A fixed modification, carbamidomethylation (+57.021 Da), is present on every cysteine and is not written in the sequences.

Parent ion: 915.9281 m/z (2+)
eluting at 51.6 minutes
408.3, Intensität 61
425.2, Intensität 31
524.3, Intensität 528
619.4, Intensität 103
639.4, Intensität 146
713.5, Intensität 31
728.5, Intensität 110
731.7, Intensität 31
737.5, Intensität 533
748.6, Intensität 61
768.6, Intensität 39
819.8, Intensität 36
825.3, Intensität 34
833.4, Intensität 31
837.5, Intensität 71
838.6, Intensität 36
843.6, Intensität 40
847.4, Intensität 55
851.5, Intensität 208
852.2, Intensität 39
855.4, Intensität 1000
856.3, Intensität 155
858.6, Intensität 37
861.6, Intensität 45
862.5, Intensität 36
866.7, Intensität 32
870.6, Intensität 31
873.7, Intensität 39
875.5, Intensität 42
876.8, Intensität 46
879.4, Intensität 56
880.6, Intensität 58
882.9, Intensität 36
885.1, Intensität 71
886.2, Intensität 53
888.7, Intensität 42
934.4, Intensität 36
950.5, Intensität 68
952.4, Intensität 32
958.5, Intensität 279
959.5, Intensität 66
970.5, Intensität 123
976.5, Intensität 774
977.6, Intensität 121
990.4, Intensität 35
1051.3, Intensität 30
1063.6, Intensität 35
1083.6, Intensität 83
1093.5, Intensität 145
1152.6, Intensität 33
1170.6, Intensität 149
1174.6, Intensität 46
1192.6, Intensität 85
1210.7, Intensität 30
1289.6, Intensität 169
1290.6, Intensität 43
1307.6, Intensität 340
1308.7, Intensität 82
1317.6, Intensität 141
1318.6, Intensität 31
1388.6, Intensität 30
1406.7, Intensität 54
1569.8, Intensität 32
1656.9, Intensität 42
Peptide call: ELDRFSLDSEDVYSR
Confidence: 99%
Alternatives: none found
PTMs: none; Precursor error: -0.8 ppm; Share of listed intensity explained: 79%; Bond coverage: 13 of 14
Peak annotations: 855.4 y7, 976.5 b8, 737.5 y12^2, 524.3 y4, 1307.6 b11, 958.5 b8-H2O, 851.5 y14^2, 1289.6 b11-H2O, 856.3 y7 isotope, 1170.6 y10, 639.4 y5, 1317.6 y11, 970.5 y8, 977.6 b8 isotope, 728.5 y12-H2O^2, 1192.6 b10, 1083.6 y9, 1308.7 b11 isotope, 837.5 y7-H2O, 408.3 y3-NH3, 1406.7 b12, 1174.6 b10-H2O, 861.6 b7, 1656.9 b14, 843.6 b7-H2O, 838.6 y7-H2O isotope, 1063.6 b9, 1152.6 y10-H2O, 952.4 y8-H2O, 1569.8 b13, 1318.6 y11 isotope, 425.2 y3, 1388.6 b12-H2O

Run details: The study's record names Mus musculus and Rattus norvegicus. Conditions of this sample: material: brain membrane fraction; genotype: NRX3 knockout; treatment: affinity purification with anti-NRX3; method: Orbitrap Elite, CID top10. Enzyme: trypsin. Fragmentation | CID. The fragment scans are low resolution (about ±0.5 m/z).